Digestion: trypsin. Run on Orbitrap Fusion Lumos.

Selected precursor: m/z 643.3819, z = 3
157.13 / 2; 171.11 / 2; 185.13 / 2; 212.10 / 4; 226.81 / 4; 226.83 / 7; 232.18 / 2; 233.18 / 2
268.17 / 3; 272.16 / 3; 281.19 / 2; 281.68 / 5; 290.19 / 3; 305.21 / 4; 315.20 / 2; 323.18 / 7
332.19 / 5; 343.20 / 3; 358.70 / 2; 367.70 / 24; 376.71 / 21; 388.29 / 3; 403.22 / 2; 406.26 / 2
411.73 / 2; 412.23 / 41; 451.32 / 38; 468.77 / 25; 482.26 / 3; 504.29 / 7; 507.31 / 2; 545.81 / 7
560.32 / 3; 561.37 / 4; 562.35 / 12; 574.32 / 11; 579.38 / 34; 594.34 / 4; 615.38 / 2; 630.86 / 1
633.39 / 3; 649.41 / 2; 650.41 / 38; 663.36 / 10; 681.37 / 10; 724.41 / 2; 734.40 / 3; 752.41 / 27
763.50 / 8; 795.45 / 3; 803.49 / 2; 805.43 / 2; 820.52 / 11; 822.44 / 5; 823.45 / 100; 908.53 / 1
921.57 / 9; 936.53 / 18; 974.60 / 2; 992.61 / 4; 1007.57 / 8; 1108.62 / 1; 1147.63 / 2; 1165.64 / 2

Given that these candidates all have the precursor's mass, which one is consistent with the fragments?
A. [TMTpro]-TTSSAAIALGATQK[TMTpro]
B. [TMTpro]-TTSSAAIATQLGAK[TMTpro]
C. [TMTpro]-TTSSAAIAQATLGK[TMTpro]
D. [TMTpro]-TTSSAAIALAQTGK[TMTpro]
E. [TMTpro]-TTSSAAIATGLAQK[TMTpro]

Answer: E ([TMTpro]-TTSSAAIATGLAQK[TMTpro]).

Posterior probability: 0.99
Assignments:
157.13 → int. AI-CO
171.11 → int. GL
185.13 → int. AI
272.16 → int. TGL
281.68 → y2-NH3++
290.19 → y2++
305.21 → intact tag
343.20 → int. SAAI
406.26 → b1+
451.32 → y1+
507.31 → b2+
561.37 → y2-H2O+
562.35 → y2-NH3+
579.38 → y2+
594.34 → b3+
615.38 → y10-H2O++
633.39 → y3-NH3+
650.41 → y3+
663.36 → b4-H2O+
681.37 → b4+
724.41 → a5+
734.40 → b5-H2O+
752.41 → b5+
763.50 → y4+
795.45 → a6+
803.49 → y5-NH3+
805.43 → b6-H2O+
820.52 → y5+
823.45 → b6+
908.53 → a7+
921.57 → y6+
936.53 → b7+
974.60 → y7-H2O+
992.61 → y7+
1007.57 → b8+
1108.62 → b9+
1147.63 → b10-H2O+
1165.64 → b10+